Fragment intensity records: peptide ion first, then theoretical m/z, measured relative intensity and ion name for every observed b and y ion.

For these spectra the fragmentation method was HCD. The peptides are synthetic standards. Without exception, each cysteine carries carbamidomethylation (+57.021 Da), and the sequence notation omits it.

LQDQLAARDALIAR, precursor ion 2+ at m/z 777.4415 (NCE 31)
```text
(175.119) 400 y1
(543.361) 400 y5
(599.357) 999 y11++
(1011.522) 400 b9
```

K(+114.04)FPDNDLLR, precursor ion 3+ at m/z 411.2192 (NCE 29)
```text
(175.119) 569 y1
(288.203) 999 y2
(390.214) 440 b2
(401.287) 719 y3
(421.722) 360 y7++
(516.314) 490 y4
(602.293) 120 b4
(630.357) 400 y5
(745.384) 440 y6
(831.363) 70 b6
(842.437) 240 y7
```

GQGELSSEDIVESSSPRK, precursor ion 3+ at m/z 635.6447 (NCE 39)
```text
(147.113) 90 y1
(186.087) 500 b2
(243.109) 160 b3
(287.669) 10 y5++
(303.214) 20 y2
(331.185) 20 y6++
(372.151) 30 b4
(400.267) 220 y3
(445.241) 20 y8++
(485.235) 20 b5
(487.299) 150 y4
(501.783) 20 y9++
(559.296) 30 y10++
(574.331) 260 y5
(661.363) 779 y6
(667.333) 30 y12++
(710.849) 60 y13++
(790.405) 999 y7
(889.474) 849 y8
(903.369) 30 b9
(1002.558) 240 y9
(1117.585) 250 y10
(1246.627) 110 y11
(1333.659) 140 y12
(1420.691) 130 y13
```

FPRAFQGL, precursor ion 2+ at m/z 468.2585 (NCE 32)
```text
(132.102) 999 y1
(189.123) 879 y2
(236.637) 50 b4++
(245.128) 40 b2
(310.171) 60 b5++
(317.182) 30 y3
(374.200) 50 b6++
(401.230) 170 b3
(402.711) 30 b7++
(472.267) 380 b4
(619.335) 789 b5
(691.389) 230 y6
(747.394) 979 b6
(788.441) 709 y7
(804.415) 699 b7
```

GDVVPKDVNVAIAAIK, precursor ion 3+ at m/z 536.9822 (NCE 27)
```text
(147.113) 20 y1
(173.056) 40 b2
(260.197) 30 y2
(272.124) 310 b3
(293.700) 10 y6++
(331.234) 20 y3
(371.193) 90 b4
(402.271) 90 y4
(462.743) 30 b9++
(512.277) 30 b10++
(515.355) 170 y5
(571.351) 50 y11++
(586.392) 310 y6
(619.877) 999 y12++
(669.411) 280 y13++
(685.461) 70 y7
(711.367) 30 b7
(718.945) 70 y14++
(799.504) 40 y8
(810.436) 50 b8
(898.572) 20 y9
(924.479) 180 b9
(1013.599) 60 y10
```

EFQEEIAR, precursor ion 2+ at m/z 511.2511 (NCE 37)
```text
(175.119) 839 y1
(246.156) 569 y2
(359.240) 500 y3
(488.283) 649 y4
(617.325) 999 y5
(745.384) 569 y6
```

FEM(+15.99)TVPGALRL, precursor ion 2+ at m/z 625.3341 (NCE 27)
```text
(277.118) 60 b2
(424.154) 60 b3
(487.279) 30 y9++
(525.201) 60 b4
(529.346) 20 y5
(551.800) 10 y10++
(624.270) 70 b5
(626.398) 999 y6
(725.467) 60 y7
(826.515) 110 y8
(973.550) 70 y9
```

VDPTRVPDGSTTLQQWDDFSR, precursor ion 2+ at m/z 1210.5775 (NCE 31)
```text
(175.119) 30 y1
(409.219) 130 y3
(524.246) 110 y4
(569.304) 20 b5
(668.373) 20 b6
(880.452) 120 b8
(1103.530) 999 y19++
(1540.703) 130 y13
(1752.782) 40 y15
(1896.909) 20 b17
```

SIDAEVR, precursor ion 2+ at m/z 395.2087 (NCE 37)
```text
(175.119) 150 y1
(201.123) 100 b2
(274.187) 260 y2
(316.150) 20 b3
(403.230) 40 y3
(474.267) 250 y4
(589.294) 999 y5
```

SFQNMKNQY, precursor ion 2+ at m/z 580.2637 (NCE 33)
```text
(182.081) 999 y1
(235.108) 849 b2
(363.166) 160 b3
(424.183) 140 y3
(425.697) 130 b7++
(477.209) 170 b4
(552.278) 569 y4
(608.250) 190 b5
(683.318) 380 y5
(797.361) 609 y6
(850.388) 310 b7
(925.420) 200 y7
(978.446) 150 b8
```

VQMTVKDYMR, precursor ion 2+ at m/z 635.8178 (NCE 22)
```text
(175.119) 500 y1
(228.134) 749 b2
(469.223) 500 y3
(522.254) 999 y8++
(586.284) 500 y9++
(712.345) 500 y5
(802.413) 250 b7
(912.461) 500 y7
(1043.501) 999 y8
```

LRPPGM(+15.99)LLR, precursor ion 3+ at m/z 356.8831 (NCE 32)
```text
(175.119) 999 y1
(270.192) 859 b2
(288.203) 330 y2
(367.245) 190 b3
(401.287) 320 y3
(521.319) 629 b5
(548.323) 90 y4
(605.344) 70 y5
(702.397) 40 y6
```